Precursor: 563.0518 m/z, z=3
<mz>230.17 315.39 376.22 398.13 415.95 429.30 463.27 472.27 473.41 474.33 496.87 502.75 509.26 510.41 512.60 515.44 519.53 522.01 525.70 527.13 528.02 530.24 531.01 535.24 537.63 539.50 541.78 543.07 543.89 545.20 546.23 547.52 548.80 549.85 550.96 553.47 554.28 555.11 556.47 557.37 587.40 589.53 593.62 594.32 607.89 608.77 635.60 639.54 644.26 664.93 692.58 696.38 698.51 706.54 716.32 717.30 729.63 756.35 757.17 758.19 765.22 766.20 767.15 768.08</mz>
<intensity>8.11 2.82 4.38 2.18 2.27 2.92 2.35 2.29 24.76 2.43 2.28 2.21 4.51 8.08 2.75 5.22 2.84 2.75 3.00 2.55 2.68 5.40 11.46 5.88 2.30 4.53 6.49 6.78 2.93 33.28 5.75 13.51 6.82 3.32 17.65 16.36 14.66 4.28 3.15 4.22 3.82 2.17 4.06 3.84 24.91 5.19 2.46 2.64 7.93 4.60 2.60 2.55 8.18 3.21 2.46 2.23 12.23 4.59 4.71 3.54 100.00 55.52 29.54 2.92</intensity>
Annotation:
- 376.22: y1
- 473.41: y2
- 607.89: b5++
- 474.33: y2 13C
Candidates: {"[TMT6plex]-AK[TMT6plex]QAK[TMT6plex]PK[TMT6plex]": 0.90}
Modifications: a TMT 6/10/11-plex tag on the N-terminus, a TMT 6/10/11-plex tag on K2, a TMT 6/10/11-plex tag on K5 and a TMT 6/10/11-plex tag on K7; Chemical formula: C66[13C]16H143N15[15N]4O17; Calculated mass: 1686.1328 Da; Bond coverage: 2 of 6; Source protein: Fer-1-like protein 5 (FER1L5, A0AVI2); Residues: 666-672; Taxon: Homo sapiens

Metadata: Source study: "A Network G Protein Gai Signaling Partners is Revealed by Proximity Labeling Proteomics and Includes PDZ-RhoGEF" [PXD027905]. Biological source: Homo sapiens. Digestion: trypsin. Fragmentation by CID; spectra measured on Orbitrap Fusion. Fragments were measured at unit resolution, so match them within 0.5 m/z.